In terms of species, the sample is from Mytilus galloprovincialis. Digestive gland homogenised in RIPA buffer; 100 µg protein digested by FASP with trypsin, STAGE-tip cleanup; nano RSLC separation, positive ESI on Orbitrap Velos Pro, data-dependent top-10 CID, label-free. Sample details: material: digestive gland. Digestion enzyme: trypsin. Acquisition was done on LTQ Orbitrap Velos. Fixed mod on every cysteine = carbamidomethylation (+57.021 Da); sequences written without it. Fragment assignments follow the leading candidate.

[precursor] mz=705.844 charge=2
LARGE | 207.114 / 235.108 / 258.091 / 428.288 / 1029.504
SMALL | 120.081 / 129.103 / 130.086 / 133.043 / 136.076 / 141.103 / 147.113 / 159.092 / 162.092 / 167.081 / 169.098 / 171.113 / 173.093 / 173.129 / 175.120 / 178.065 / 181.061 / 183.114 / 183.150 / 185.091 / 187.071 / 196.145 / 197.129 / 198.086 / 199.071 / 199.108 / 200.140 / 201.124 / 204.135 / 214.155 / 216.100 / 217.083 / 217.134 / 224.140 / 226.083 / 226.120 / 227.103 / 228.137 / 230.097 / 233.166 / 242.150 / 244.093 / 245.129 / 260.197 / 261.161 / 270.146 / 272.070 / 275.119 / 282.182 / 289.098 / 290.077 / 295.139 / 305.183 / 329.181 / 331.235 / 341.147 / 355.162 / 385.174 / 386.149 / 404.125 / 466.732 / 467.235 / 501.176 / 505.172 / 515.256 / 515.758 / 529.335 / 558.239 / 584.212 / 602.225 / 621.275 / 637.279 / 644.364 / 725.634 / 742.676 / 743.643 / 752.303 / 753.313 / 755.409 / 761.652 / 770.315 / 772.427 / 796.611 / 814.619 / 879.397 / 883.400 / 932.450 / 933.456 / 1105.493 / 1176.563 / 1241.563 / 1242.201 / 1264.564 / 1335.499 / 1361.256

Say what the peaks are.
147.113 y1 +K, 260.197 y2 +I, 331.235 y3 +A, 428.288 y4 +P, 529.335 y5 +T, 644.364 y6 +D, 772.427 y7 +Q, 932.450 y8 +C, 466.732 y8^2, 1029.504 y9 +P, 515.256 y9^2, 1176.563 y10 +F, 235.108 b2 +SF, 1264.564 b11, 129.103 y1-H2O, 130.086 y1-NH3, 207.114 a2, 141.103 int. PA-CO, 169.098 int. PA, 171.113 int. TP-CO, 199.071 int. DT-H2O, 199.108 int. TP, 216.100 int. QD-CO, 217.083 int. DT, 217.134 int. FP-CO, 230.097 int. PC-CO, 244.093 int. QD, 245.129 int. FP, 258.091 int. PC, 270.146 int. TPA, 282.182 int. PAI, 289.098 int. CQ, 385.174 int. DTPA, 386.149 int. PCQ, 404.125 int. CQD, 501.176 int. PCQD, 505.172 int. CQDT, 602.225 int. PCQDT, 120.081 F immonium, 133.043 C(cam) immonium

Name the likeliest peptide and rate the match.
SFFPCQDTPAIK (confidence 99%)